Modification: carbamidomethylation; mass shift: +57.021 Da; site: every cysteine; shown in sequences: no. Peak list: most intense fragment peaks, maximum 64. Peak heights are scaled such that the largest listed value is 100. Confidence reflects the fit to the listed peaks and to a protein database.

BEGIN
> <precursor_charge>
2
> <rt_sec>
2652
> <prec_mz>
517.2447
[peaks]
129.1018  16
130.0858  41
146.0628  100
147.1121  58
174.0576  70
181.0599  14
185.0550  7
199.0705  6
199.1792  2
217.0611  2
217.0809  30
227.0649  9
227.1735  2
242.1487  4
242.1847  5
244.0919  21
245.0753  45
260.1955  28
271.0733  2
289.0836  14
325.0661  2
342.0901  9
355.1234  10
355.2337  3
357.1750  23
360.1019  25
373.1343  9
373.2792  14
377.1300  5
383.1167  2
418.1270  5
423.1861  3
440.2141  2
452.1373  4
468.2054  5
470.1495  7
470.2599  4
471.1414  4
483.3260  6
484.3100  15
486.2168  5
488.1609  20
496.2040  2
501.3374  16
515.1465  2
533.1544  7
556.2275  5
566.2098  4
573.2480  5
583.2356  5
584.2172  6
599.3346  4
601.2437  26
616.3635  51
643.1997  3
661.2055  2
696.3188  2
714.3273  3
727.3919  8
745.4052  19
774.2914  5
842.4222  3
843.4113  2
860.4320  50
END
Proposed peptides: {"[+42.0106]-MDEDQLIK": "99%"}
Elemental formula: C43H72N10O17S; Matched intensity: 87%; Protein: Intraflagellar transport-associated protein (IFTAP, Q86VG3); Protein positions: 11-18; Protein's organism: Homo sapiens
Annotated peaks:
  129.1018 y(1)-H2O
  130.0858 y(1)-NH3
  146.0628 a(1)
  147.1121 y(1)
  174.0576 b(1)
  199.1792 internal-LI-CO
  217.0809 internal-DE-CO
  227.0649 internal-DE-H2O
  227.1735 internal-LI
  242.1487 internal-QL
  242.1847 y(2)-H2O
  244.0919 internal-DQ
  245.0753 internal-DE
  260.1955 y(2)
  271.0733 b(2)-H2O
  289.0836 b(2)
  342.0901 internal-DED-H2O
  355.1234 internal-EDQ-H2O
  355.2337 internal-QLI
  357.1750 internal-DQL
  360.1019 internal-DED
  373.1343 internal-EDQ
  373.2792 y(3)
  418.1270 b(3)
  470.2599 internal-DQLI
  483.3260 y(4)-H2O
  484.3100 y(4)-NH3
  486.2168 internal-EDQL
  488.1609 internal-DEDQ
  501.3374 y(4)
  515.1465 b(4)-H2O
  533.1544 b(4)
  599.3346 y(5)-NH3
  616.3635 y(5)
  643.1997 b(5)-H2O
  661.2055 b(5)
  727.3919 y(6)-H2O
  745.4052 y(6)
  774.2914 b(6)
  842.4222 y(7)-H2O
  843.4113 y(7)-NH3
  860.4320 y(7)

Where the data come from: Source organism: Homo sapiens. These are HCD spectra.